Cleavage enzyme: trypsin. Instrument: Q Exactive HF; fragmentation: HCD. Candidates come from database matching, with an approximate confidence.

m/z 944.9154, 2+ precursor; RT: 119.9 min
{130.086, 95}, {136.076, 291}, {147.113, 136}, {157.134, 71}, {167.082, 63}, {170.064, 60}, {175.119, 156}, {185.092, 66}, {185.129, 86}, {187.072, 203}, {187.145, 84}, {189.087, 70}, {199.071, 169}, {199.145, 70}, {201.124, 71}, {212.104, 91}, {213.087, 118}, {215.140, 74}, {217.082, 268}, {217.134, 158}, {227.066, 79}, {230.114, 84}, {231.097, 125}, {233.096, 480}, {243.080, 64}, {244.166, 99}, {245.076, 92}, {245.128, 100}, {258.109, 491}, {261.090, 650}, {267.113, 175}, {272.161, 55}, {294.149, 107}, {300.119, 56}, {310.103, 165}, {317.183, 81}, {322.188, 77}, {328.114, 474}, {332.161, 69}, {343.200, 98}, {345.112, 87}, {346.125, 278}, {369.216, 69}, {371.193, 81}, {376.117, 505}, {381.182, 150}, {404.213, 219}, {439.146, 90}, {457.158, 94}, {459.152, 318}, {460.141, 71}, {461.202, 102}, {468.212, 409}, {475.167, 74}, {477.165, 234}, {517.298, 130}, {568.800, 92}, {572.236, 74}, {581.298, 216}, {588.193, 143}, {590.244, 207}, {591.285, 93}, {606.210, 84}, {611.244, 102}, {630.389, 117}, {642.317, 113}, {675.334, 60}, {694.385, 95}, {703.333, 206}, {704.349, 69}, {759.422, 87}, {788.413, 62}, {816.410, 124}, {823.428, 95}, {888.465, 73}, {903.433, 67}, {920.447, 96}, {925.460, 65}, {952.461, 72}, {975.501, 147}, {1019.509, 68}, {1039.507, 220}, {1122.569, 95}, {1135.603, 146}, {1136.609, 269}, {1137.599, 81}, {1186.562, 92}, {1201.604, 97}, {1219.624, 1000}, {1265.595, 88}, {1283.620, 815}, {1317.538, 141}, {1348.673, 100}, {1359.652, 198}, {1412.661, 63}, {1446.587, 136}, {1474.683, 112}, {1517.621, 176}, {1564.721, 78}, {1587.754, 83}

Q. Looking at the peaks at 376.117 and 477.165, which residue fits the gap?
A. The spacing comes out at 101.048. That corresponds to threonine (T), residue mass 101.048.

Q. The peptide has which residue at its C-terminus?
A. Lysine, symbol K.

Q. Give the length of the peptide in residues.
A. 16 amino acid residues.

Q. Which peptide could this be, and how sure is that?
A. MEDTEPFSEELLSSM(ox)K (prob. 99%)

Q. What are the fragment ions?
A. 147.113 [y1 +K] | 294.149 [y2 +M(ox)] | 381.182 [y3 +S] | 468.212 [y4 +S] | 581.298 [y5 +L] | 694.385 [y6 +L] | 823.428 [y7 +E] | 952.461 [y8 +E] | 1039.507 [y9 +S] | 1186.562 [y10 +F] | 1283.620 [y11 +P] | 642.317 [y11^2+] | 1412.661 [y12 +E] | 261.090 [b2 +ME] | 376.117 [b3 +D] | 477.165 [b4 +T] | 606.210 [b5 +E] | 130.086 [y1-NH3] | 317.183 [y3-CH4SO] | 404.213 [y4-CH4SO] | 517.298 [y5-CH4SO] | 759.422 [y7-CH4SO] | 888.465 [y8-CH4SO] | 975.501 [y9-CH4SO] | 1122.569 [y10-CH4SO] | 1219.624 [y11-CH4SO] | 1265.595 [y11-H2O] | 1348.673 [y12-CH4SO] | 243.080 [b2-H2O] | 459.152 [b4-H2O] | 588.193 [b5-H2O] | 233.096 [a2] | 328.114 [EDT-H2O internal] | 332.161 [PFS internal] | 346.125 [EDT internal] | 461.202 [EPFS internal] | 475.167 [EDTE internal] | 590.244 [PFSEE internal] | 703.333 [PFSEEL internal]

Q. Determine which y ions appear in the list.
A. y1, y2, y3, y4, y5, y6, y7, y8, y9, y10, y11 and y12.

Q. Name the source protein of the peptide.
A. Guanine nucleotide-binding protein G(o) subunit alpha (goa-1, P51875, Caenorhabditis elegans), residues 114 to 129.

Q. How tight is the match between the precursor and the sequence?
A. Expected m/z 944.9132; deviation +2.4 ppm.